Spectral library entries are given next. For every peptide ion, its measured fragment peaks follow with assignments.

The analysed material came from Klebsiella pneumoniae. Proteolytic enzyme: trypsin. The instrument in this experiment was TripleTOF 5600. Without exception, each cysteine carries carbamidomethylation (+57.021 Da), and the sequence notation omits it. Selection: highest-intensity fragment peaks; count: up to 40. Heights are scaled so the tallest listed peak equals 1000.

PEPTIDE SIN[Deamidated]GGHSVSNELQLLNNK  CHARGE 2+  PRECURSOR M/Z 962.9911
- 136.062 (1000)
- 147.113 (164) (y1)
- 173.129 (380) (a2)
- 226.118 (232)
- 242.149 (140) (internal LQ)
- 244.129 (184) (y2-17)
- 261.155 (399) (y2)
- 301.129 (150)
- 312.047 (136)
- 323.134 (138)
- 330.059 (402)
- 339.140 (245) (internal GGHS)
- 341.145 (211)
- 358.172 (290) (y3-17)
- 367.135 (141) (internal N[Deamidated]GGH)
- 375.200 (533) (y3)
- 410.026 (147)
- 428.038 (469)
- 436.156 (160)
- 488.282 (493) (y4)
- 508.004 (282)
- 539.260 (171)
- 601.365 (303) (y5)
- 610.791 (173)
- 636.275 (141) (b7-18)
- 677.815 (259)
- 709.812 (130)
- 729.423 (162) (y6)
- 735.343 (154) (b8-18)
- 753.354 (139) (b8)
- 883.355 (170)
- 996.442 (179)
- 1083.482 (265) (b11)
- 1124.507 (240)
- 1172.636 (242) (y10)
- 1196.556 (225) (b12)
- 1271.688 (135) (y11)
- 1324.619 (206) (b13)
- 1358.723 (150) (y12)
- 1437.696 (127) (b14)
Confidence: 0.85

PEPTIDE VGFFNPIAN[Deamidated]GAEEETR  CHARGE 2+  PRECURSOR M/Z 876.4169
- 129.103 (76) (a2)
- 136.062 (1000)
- 136.076 (123)
- 147.113 (57)
- 159.077 (80)
- 169.097 (265)
- 175.119 (337) (y1)
- 183.149 (313) (internal PI-28)
- 201.123 (68)
- 209.093 (300)
- 211.144 (91) (internal PI)
- 262.118 (256) (internal FN)
- 272.172 (114)
- 276.167 (268) (y2)
- 295.143 (77) (internal FF)
- 304.165 (283) (b3)
- 312.049 (133)
- 330.060 (413)
- 356.160 (88)
- 405.212 (87) (y3)
- 428.036 (156)
- 520.257 (303)
- 548.251 (168) (b5-17)
- 791.356 (930) (y7)
- 906.379 (529) (y8)
- 977.428 (635) (y9)
- 1090.494 (281) (y10)
- 1187.554 (976) (y11)
Confidence: 0.99

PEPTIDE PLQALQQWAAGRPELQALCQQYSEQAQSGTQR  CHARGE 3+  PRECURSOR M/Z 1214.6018
- 313.187 (272) (internal LQA)
- 330.059 (258)
- 339.203 (1000) (b3)
- 410.241 (807) (b4)
- 461.248 (260) (y4)
- 495.328 (257) (a5)
- 523.325 (355) (b5)
- 548.279 (264) (y5)
- 747.371 (406) (y7)
- 748.386 (139)
- 875.432 (479) (y8)
- 1004.462 (133) (y9)
- 1091.517 (669) (y10)
- 1254.575 (468) (y11)
- 1268.127 (236) (y22(2+))
- 1268.600 (158)
- 1303.632 (279) (y23(2+))
- 1320.714 (289) (b12)
- 1321.699 (119)
- 1339.140 (350) (y24(2+))
- 1339.658 (489)
- 1340.644 (139)
- 1365.599 (142) (y12-17)
- 1382.620 (333) (y12)
- 1432.166 (366) (y25(2+))
- 1488.194 (335)
- 1496.715 (292)
- 1497.740 (154)
- 1510.671 (133) (y13)
- 1551.730 (135) (y27-17(2+))
- 1552.228 (463) (y27-17(2+)+i)
- 1560.255 (276) (y27(2+))
- 1560.740 (610)
- 1616.854 (159)
- 1617.300 (265)
- 1617.776 (469)
- 1652.800 (314)
- 1670.726 (142) (y14)
- 1671.739 (349)
- 1672.714 (141)
Confidence: 0.99